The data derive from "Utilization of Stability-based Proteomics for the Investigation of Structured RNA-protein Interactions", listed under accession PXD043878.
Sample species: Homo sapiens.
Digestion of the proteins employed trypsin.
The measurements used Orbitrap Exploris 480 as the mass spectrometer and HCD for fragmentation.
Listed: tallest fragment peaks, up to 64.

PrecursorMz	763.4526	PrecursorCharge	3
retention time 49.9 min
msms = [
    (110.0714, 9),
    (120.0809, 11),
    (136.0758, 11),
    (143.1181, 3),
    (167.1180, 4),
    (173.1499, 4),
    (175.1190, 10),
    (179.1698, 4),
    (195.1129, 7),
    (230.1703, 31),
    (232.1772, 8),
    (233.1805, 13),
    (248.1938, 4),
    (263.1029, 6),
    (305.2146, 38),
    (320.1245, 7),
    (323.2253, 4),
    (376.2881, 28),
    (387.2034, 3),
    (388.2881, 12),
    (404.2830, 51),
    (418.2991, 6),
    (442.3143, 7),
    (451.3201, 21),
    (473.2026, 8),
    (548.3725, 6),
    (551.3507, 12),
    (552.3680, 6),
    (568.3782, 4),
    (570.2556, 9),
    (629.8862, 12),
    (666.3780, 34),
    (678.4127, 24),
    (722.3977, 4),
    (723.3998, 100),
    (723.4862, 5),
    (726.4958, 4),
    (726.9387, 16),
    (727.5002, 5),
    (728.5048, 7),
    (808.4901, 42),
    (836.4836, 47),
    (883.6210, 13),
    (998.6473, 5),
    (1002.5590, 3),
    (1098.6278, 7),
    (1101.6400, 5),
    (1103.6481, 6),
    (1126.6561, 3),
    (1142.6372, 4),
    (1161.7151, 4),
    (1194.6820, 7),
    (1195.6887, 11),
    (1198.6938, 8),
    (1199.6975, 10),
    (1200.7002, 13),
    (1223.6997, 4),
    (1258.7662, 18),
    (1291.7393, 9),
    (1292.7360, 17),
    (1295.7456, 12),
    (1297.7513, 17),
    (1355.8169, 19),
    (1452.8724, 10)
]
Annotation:
451.3201,y1 +K[+304.2071]
883.6210,y2 +K[+304.2071]
442.3143,y2++
998.6473,y3 +D
1161.7151,y4 +Y
1258.7662,y5 +P
629.8862,y5++
1355.8169,y6 +P
678.4127,y6++
1452.8724,y7 +P
726.9387,y7++
404.2830,b1 +[+304.2071]-V
551.3507,b2 +F
666.3780,b3 +D
723.3998,b4 +G
836.4836,b5 +I
376.2881,a1
808.4901,a5
167.1180,internal PP-CO
195.1129,internal PP
263.1029,internal FD
320.1245,internal FDG
473.2026,internal PPYD
570.2556,internal PPPYD
1002.5590,internal PPPYDK[+304.2071]
120.0809,immonium F
136.0758,immonium Y
305.2146,tag ion
Putative IDs: {"[+304.2071]-VFDGIPPPYDK[+304.2071]K[+304.2071]": "99%"}
Mods: a TMTpro tag on the N-terminus, a TMTpro tag on K11 and a TMTpro tag on K12
Calculated mass: 2287.3398 Da
Precursor error: -1.7 ppm
Share of listed intensity explained: 67%
Backbone bonds with an ion: 11 of 11
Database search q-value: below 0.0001
Residues the ladder does not order: none